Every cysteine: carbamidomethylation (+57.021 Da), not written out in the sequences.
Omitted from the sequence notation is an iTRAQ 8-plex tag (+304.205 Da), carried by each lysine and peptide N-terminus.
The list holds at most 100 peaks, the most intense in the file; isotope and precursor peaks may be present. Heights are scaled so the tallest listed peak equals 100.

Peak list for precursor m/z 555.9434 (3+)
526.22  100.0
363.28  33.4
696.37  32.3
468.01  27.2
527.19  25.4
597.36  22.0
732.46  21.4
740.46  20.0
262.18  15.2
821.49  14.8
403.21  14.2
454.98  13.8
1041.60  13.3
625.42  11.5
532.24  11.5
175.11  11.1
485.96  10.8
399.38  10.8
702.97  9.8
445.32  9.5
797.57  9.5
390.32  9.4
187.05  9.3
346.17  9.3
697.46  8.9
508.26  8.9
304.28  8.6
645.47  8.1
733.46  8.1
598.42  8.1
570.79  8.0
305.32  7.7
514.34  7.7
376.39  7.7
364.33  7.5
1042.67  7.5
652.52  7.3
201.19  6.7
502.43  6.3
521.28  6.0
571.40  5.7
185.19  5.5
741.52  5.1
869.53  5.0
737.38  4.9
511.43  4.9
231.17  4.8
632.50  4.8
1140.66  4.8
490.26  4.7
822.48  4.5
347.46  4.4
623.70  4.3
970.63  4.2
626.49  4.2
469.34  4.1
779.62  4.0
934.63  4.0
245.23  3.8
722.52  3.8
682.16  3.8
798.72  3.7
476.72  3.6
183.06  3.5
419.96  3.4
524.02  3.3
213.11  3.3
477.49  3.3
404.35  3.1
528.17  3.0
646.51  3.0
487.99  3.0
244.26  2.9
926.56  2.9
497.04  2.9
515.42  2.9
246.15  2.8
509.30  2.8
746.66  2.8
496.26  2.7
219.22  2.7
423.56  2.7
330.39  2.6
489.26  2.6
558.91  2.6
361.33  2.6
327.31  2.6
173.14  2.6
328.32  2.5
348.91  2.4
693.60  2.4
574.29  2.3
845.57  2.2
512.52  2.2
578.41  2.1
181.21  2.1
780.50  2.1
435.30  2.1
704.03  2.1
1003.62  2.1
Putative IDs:
1. YEVTEDVYTSR - probable, 90%
Formula: C66[13C]7H112N17[15N]O26; Calculated monoisotopic mass: 1664.8200 Da; Precursor mass error: -7.0 ppm; Intensity explained: 54%; Bonds covered: 9 of 10; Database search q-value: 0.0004; Observed mass: 1664.808 Da
Labelled peaks:
y1	175.11
y2	262.18
y5-H2O^2	304.28
y3-NH3	346.17
y3	363.28
y3 isotope	364.33
b4^2	399.38
b5-H2O^2	454.98
y8^2	485.96
y4-H2O	508.26
y4	526.22
y4 isotope	527.19
b2	597.36
b2 isotope	598.42
y5	625.42
y5 isotope	626.49
b3	696.37
b3 isotope	697.46
b9^2	702.97
y6	740.46
y6 isotope	741.52
b4	797.57
b4 isotope	798.72
y7	869.53
b5	926.56
y8	970.63
b6	1041.60
b6 isotope	1042.67
b7	1140.66

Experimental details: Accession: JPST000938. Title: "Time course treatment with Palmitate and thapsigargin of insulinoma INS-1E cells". The sample was obtained from Rattus rattus. Sample details: material: INS-1E insulinoma cells; strain: INS-1E. Proteolysis: trypsin. Data were collected with CID fragmentation on LTQ Orbitrap Velos. Fragment masses are of low resolution, good to about 0.5 m/z.